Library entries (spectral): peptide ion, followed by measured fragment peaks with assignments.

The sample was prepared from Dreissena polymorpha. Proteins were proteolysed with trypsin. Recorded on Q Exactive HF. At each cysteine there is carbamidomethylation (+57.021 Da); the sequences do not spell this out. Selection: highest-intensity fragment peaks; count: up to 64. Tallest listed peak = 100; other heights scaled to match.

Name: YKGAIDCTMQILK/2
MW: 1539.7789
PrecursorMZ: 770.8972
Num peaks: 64
110.071 10
120.081 10
127.087 10
129.066 4
129.102 100 y1-H2O
130.087 14 y1-NH3
136.076 18 imm(Y)
141.102 3
142.123 2
147.113 14 y1
157.097 2
158.093 2
159.091 4
169.096 3
169.134 3
173.127 6
175.119 24
183.149 2
186.124 7
187.145 12
197.129 4
199.108 3
201.123 8
214.117 4
215.139 7
226.118 3
227.176 2
240.136 2
242.150 3 int GAI
247.146 2
260.196 9 y2
275.139 3 b2-NH3
285.156 7
292.165 9 b2
344.150 3
373.280 8 y3
398.276 8
420.224 3 b4
433.276 3
586.273 6
586.772 7
620.304 3
642.353 3
689.360 6 y12 2+
725.360 7
727.545 23
728.359 3
749.294 3
753.376 3
753.526 4
812.498 4
846.398 13
860.426 3
877.356 3
893.453 8 y7
911.454 3
1008.487 9 y8
1074.507 7
1075.490 7
1097.523 3
1121.561 7 y9
1197.597 4
1212.580 6
1249.629 24 y11
Estimated probability: 99%

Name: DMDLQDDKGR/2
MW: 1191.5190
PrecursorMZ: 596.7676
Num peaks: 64
84.045 19 imm(Q-NH3)
84.081 48 imm(K-NH3)
86.097 28 imm(L/I)
88.040 6 a1
101.071 21 imm(Q)
104.053 4 imm(M)
110.072 15
120.081 5
127.087 23
128.071 5
129.066 12
129.102 100
130.086 7
136.076 4
147.113 22
159.076 6
171.076 34
175.119 15 y1
183.111 4
201.123 18
209.092 7
213.087 14
219.080 55 a2
226.119 29
226.154 5
232.140 6 y2
233.096 5
240.097 5
241.094 4
242.148 4 int LQ
244.128 4 int DK
244.167 6
247.075 30 b2
260.196 6
284.124 6
301.149 4 int DKG
356.071 4
357.069 5
360.235 32 y3
362.101 55 b3
369.149 6
416.219 17 y7 2+
473.736 4 y8 2+
475.261 18 y4
482.239 5
497.207 4
502.296 12
527.247 4
553.225 13
570.252 4
588.255 5 p-NH3 2+
589.326 7
590.292 25 y5
646.353 33
701.320 16 y6-NH3
717.388 6
718.349 36 y6
774.408 28
775.402 10
796.355 7
831.430 17 y7
838.388 4
929.425 7 y8-NH3
946.459 29 y8
Estimated probability: 99%

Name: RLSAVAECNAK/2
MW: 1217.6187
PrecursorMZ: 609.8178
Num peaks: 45
87.056 9 imm(N)
102.055 7 imm(E)
110.071 6
120.081 18
129.102 56 y1-H2O
130.086 32 y1-NH3
133.043 22 imm(C(cam))
147.113 54 y1
157.109 5
167.055 9
175.119 7
212.930 21
212.955 17
218.150 32 y2
239.094 30
244.165 19
270.106 6
272.171 9
275.079 18 int CN
285.009 7
299.061 21
299.686 8 b6 2+
315.165 6 y3-NH3
355.069 100
364.211 6 b7 2+
415.032 7
418.994 6
428.261 7 b4
492.218 9 y4
499.336 8 a5
527.329 30 b5
536.762 8 b10 2+
593.257 9
598.369 39 b6
601.302 20 p-NH3 2+
601.787 25
602.273 35
699.411 21 a7
727.408 61 b7
796.430 11
887.439 26 b8
973.491 7 a9
1001.484 30 b9
1044.518 25 y10-H2O
1072.511 10 b10
Estimated probability: 99%

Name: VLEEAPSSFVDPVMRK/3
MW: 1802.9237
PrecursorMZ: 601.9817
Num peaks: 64
127.087 28
129.102 81 y1-H2O
130.066 18
130.086 15 y1-NH3
132.077 7
136.076 65
141.102 7
143.118 18
147.113 20 y1
159.091 27
167.081 7
169.134 7
171.113 7
175.120 30
183.150 23
185.092 15
185.165 70 a2
186.125 15
187.144 20
197.129 7
199.181 17
200.140 7
201.124 12
211.144 8
213.087 7
213.160 24 b2
214.468 15
215.139 27
227.175 7
231.097 7
243.134 7
244.166 12
254.114 8
275.081 34
297.157 13
380.168 8
388.166 33
430.237 8
479.238 20
502.281 19
580.265 8
630.377 100 y5
631.833 20 y11 2+
633.290 16 int PSSFVD
642.302 7
672.322 17
710.367 8
714.339 8
725.334 18
728.427 19
736.325 7
745.402 26 y6
762.413 13
803.466 11
826.427 7
827.427 18
844.466 18 y7
882.460 41
928.545 13
946.459 11
991.551 11
1078.572 13 y9
1165.599 19 y10
1262.658 25 y11
Estimated probability: 99%

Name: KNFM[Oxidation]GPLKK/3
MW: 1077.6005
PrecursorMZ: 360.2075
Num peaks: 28
84.081 100 imm(K-NH3)
86.097 30 imm(L/I)
88.040 3
110.072 4
112.087 3
120.081 15 imm(F)
127.087 5
129.102 60 y1-H2O
130.086 13 y1-NH3
136.075 12
147.112 15 y1
155.082 3
157.134 3
175.118 7
183.150 3
212.846 17
215.120 3
223.130 3
234.123 5
242.186 3
243.175 4 y4 2+
275.207 9 y2
299.805 3
372.204 3 b3-H2O
373.185 4 b3-NH3
390.212 12 b3
438.818 3
542.368 4 y5
Estimated probability: 99%